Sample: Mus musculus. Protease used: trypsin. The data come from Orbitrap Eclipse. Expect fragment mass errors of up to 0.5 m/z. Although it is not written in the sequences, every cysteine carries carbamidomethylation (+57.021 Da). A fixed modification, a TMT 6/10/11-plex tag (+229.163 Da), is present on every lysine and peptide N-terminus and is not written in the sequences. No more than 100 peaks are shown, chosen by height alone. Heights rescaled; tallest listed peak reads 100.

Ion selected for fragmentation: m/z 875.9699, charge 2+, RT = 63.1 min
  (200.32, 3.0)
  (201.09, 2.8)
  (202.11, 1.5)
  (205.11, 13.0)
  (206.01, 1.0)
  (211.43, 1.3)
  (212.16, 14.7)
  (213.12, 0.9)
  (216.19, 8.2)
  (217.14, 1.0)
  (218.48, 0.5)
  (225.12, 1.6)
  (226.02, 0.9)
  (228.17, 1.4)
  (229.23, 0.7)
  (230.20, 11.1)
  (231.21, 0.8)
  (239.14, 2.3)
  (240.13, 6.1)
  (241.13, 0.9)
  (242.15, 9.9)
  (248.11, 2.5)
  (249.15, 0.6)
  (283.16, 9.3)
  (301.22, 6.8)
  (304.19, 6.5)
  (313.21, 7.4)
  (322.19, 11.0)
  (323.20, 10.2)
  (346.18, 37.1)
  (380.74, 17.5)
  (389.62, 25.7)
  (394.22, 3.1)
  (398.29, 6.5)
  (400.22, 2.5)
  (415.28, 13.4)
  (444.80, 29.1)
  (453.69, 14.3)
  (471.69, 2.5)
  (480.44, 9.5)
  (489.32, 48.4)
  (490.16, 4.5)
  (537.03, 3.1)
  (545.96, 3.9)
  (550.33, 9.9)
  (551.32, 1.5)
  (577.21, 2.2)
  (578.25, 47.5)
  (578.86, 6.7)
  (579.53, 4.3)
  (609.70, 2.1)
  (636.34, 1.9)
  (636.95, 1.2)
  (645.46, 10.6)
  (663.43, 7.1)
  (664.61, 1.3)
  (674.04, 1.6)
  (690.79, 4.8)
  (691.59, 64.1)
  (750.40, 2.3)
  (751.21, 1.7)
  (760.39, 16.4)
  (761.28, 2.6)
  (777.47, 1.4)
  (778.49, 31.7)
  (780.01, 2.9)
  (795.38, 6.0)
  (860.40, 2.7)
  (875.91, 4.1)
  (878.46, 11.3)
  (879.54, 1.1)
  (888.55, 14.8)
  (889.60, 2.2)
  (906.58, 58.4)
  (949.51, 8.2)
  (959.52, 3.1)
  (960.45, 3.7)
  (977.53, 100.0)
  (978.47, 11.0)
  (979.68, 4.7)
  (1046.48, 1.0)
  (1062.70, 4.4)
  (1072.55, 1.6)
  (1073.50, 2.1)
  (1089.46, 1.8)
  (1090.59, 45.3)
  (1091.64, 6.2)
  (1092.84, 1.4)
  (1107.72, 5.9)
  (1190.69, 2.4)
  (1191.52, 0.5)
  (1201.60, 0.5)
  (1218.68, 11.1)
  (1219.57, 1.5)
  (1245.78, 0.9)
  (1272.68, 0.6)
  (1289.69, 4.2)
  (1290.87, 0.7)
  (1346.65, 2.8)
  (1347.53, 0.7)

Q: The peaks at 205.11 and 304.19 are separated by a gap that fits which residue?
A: Between the peaks lies a gap of 99.08, matching valine (V), for which the residue mass is 99.07.

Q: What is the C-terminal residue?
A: Tryptophan (W).

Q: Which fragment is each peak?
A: 205.11 -> y(1) +W | 304.19 -> y(2) +V | 301.22 -> b(1) +A | 415.28 -> b(2) +N | 578.25 -> b(3) +Y | 691.59 -> b(4) +L | 778.49 -> b(5) +S | 906.58 -> b(6) +Q | 977.53 -> b(7) +A | 1090.59 -> b(8) +L | 1218.68 -> b(9) +Q | 1289.69 -> b(10) +A | 1346.65 -> b(11) +G | 398.29 -> b(2)-NH3 | 760.39 -> b(5)-H2O | 888.55 -> b(6)-H2O | 959.52 -> b(7)-H2O | 960.45 -> b(7)-NH3 | 1073.50 -> b(8)-NH3 | 550.33 -> a(3) | 663.43 -> a(4) | 750.40 -> a(5) | 878.46 -> a(6) | 949.51 -> a(7) | 1062.70 -> a(8) | 1190.69 -> a(9) | 761.28 -> b(5)-H2O isotope | 978.47 -> b(7) isotope | 1091.64 -> b(8) isotope | 1219.57 -> b(9) isotope | 1290.87 -> b(10) isotope | 1347.53 -> b(11) isotope

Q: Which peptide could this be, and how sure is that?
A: ANYLSQALQAGTVW (very high, 99%)

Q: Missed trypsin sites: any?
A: No, none.